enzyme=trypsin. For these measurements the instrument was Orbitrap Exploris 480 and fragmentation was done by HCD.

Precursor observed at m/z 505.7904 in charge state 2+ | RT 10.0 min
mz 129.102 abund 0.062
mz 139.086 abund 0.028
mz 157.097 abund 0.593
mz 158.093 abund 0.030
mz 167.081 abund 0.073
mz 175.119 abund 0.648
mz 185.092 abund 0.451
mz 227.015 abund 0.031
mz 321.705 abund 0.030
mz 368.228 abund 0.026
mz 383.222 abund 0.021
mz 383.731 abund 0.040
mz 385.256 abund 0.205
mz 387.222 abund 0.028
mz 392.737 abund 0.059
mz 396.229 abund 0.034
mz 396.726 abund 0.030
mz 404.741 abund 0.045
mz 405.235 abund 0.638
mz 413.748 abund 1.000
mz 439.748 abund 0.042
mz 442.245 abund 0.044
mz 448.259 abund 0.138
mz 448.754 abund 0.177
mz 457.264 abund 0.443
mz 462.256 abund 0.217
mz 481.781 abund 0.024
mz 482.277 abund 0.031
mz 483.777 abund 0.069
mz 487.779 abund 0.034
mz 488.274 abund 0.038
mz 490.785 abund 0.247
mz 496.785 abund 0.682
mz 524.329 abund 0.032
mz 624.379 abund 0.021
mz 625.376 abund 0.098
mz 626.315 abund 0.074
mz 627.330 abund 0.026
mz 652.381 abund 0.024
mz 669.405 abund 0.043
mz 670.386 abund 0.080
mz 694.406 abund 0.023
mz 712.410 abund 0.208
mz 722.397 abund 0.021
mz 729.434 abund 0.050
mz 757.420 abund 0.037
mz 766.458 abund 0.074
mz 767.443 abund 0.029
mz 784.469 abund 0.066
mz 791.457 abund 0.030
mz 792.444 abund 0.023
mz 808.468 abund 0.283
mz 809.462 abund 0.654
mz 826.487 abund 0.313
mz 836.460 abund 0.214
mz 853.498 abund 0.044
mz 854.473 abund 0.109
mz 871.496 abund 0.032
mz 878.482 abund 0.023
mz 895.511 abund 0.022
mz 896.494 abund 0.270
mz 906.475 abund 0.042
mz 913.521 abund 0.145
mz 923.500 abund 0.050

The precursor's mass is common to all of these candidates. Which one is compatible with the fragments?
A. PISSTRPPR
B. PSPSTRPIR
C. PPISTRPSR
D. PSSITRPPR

PSPSTRPIR, labeled B.

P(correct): 0.99
Fragment ions:
a2: 157.10
y1-17: 158.09
b2-18: 167.08
y1: 175.12
b2: 185.09
y5^2: 321.71
y3-17: 368.23
y3: 385.26
y7-18^2: 404.74
y7-17^2: 405.24
y7^2: 413.75
y8-18^2: 448.26
y8-17^2: 448.75
y8^2: 457.26
prec-18^2: 496.79
y4-17: 524.33
y5-17: 625.38
internal-PSTRPI: 652.38
y6-17: 712.41
y6: 729.43
a8: 808.47
y7-17: 809.46
y7: 826.49
b8: 836.46
y8-18: 895.51
y8-17: 896.49
y8: 913.52